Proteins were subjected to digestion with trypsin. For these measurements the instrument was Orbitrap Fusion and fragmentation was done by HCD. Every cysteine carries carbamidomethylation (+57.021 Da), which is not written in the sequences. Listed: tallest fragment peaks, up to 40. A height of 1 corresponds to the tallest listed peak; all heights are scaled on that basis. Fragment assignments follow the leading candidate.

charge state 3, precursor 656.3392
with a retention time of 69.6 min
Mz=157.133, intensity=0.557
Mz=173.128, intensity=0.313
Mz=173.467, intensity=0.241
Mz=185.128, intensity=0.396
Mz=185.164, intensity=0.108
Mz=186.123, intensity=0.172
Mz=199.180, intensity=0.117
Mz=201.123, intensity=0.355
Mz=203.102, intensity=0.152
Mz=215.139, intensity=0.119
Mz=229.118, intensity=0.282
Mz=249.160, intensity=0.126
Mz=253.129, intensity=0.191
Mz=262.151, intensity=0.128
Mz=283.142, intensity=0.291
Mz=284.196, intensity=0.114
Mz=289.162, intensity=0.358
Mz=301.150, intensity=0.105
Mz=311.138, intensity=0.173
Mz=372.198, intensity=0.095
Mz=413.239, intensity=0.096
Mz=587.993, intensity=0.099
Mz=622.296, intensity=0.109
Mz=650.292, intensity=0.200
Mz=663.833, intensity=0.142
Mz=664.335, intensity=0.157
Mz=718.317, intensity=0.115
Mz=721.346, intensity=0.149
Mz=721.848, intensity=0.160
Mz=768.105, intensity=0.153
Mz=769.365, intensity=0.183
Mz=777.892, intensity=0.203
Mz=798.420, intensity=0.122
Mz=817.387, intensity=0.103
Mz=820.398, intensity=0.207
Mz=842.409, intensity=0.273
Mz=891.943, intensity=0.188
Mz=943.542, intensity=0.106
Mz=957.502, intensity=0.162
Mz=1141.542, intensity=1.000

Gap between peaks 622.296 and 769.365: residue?
That is a gap of 147.069, so it matches phenylalanine (F) (residue mass 147.068).

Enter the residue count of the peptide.
Peptide length = 17 residues.

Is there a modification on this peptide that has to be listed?
No, nothing to report.

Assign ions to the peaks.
[(289.162, "y2"), (622.296, "y5"), (769.365, "y6"), (1141.542, "y9"), (663.833, "y11^2"), (721.346, "y12^2"), (777.892, "y13^2"), (842.409, "y14^2"), (891.943, "y15^2"), (185.128, "b2"), (284.196, "b3"), (413.239, "b4"), (157.133, "a2"), (186.123, "internal-GK"), (201.123, "internal-VE-28"), (229.118, "internal-VE"), (301.150, "internal-DGK"), (664.335, "y11^2 isotope"), (721.848, "y12^2 isotope")]

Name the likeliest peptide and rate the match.
ALVELDGKPFQFFADNR (prob. 99%)

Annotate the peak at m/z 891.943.
That's y15^2 at m/z 891.943, in other words the last 15 residues (VELDGKPFQFFADNR), charge 2+.